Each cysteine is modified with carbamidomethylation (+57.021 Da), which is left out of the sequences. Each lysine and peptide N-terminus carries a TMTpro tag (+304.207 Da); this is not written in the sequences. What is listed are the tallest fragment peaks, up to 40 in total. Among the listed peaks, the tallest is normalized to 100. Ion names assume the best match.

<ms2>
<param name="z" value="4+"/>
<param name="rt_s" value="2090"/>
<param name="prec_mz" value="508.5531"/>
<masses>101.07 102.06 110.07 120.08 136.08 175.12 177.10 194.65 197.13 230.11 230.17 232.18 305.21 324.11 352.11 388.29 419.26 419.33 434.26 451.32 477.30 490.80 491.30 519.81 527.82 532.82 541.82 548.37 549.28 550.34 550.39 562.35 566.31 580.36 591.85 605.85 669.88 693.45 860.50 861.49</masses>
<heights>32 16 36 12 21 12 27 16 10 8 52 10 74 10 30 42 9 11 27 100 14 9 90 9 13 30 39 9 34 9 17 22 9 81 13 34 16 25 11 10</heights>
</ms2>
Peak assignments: [(451.32, "y_1"), (580.36, "y_2"), (693.45, "y_3"), (434.26, "b_1"), (549.28, "b_2"), (491.30, "b_3++"), (541.82, "b_4++"), (605.85, "b_5++"), (669.88, "b_6++"), (562.35, "y_2-H2O"), (532.82, "b_4-H2O++"), (230.11, "int. TQ"), (101.07, "imm Q"), (102.06, "imm E"), (305.21, "intact tag")]
First choice: EDKTQQIEK
Est. probability: 99%
Modifications: only the fixed ones | Backbone bonds with an ion: 8 of 8 | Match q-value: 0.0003 | Order not shown by the fragments: none

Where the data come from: The sample was prepared from Arabidopsis thaliana. Recorded for this sample: material: seedlings; medium: MS solid medium. Digestion enzyme: trypsin. MS/MS on Q Exactive HF, fragmentation by HCD.